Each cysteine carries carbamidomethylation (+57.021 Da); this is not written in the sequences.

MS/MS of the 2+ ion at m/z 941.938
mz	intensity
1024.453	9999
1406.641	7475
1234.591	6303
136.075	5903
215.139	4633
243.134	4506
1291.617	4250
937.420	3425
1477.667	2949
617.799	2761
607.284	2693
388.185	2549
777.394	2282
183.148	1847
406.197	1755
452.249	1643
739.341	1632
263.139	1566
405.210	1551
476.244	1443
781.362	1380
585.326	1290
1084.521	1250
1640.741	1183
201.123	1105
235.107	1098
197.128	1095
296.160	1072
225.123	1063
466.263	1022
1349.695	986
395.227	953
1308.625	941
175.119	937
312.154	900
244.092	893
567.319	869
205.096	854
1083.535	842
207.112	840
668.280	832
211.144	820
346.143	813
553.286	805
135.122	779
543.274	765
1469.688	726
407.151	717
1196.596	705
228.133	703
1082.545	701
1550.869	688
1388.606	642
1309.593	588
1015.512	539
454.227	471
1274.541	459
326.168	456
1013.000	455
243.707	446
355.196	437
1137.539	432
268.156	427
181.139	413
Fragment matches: 136.075 (immonium Y), 175.119 (y(1)), 183.148 (internal PI-CO), 201.123 (internal IS), 207.112 (internal YA-CO), 211.144 (internal PI), 215.139 (a(2)), 225.123 (b(2)-H2O), 235.107 (internal YA), 243.134 (b(2)), 244.092 (internal AN(deam)G), 355.196 (internal GPIS), 388.185 (b(3)-H2O), 405.210 (y(3)), 406.197 (b(3)), 476.244 (y(4)), 607.284 (y(5)), 617.799 (y(11)²⁺), 739.341 (y(14)²⁺), 777.394 (y(7)), 937.420 (y(8)), 1024.453 (y(9)), 1137.539 (y(10)), 1234.591 (y(11)), 1291.617 (y(12)), 1406.641 (y(13)), 1477.667 (y(14)), 1640.741 (y(15))
Assignment: EIYAN(deam)GPISCGIMATER (prob. 99%)
Molecular formula: C79H127N21O28S2
Protein: Cathepsin Z (CTSZ, Q9UBR2)
Residues: 205-221

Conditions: Source organism: Homo sapiens. Recorded for this sample: strain: HCA2-hTert; material: primary fibroblasts; genotype: ATG7 knockout; treatment: heavy SILAC labeling (13C6 Arg, 13C6 Lys); time: 6 days of labeling; medium: SILAC MEM with 15% dialyzed FBS; setting: confluent quiescent culture. The fragments were produced by HCD.